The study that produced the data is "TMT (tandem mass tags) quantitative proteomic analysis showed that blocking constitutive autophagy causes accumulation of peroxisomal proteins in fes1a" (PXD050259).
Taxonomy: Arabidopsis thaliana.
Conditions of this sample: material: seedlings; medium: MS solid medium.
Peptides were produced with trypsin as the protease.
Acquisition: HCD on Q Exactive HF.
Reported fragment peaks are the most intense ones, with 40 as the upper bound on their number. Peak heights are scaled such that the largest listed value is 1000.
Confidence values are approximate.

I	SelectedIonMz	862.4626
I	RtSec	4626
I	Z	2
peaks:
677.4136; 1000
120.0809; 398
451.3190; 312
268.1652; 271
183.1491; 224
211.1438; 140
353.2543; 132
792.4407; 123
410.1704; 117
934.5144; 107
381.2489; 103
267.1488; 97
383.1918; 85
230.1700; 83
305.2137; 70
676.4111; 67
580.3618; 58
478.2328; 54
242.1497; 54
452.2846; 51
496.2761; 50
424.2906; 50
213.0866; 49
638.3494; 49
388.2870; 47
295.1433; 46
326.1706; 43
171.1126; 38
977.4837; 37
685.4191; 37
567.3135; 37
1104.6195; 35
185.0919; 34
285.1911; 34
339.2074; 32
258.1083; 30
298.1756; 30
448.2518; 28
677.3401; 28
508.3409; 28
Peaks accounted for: 451.32 y1; 580.36 y2; 677.41 y3; 792.44 y4; 934.51 y6; 1104.62 y8; 295.14 b2; 410.17 b3; 267.15 a2; 171.11 int LG; 183.15 int PL-CO; 185.09 int DP-CO; 211.14 int PL; 213.09 int DP; 242.15 int GLA; 258.11 int AAD; 268.17 int PLG; 326.17 int DPL; 381.25 int PLGL; 383.19 int DPLG; 452.28 int PLGLA; 120.08 immonium F; 305.21 tag ion
Interpretation: FFDPLGLAADPEK[TMTpro] [secure]
Calculated monoisotopic mass: 1722.9153 Da
Explained intensity: 81%
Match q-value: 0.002
Neutral mass: 1722.911 Da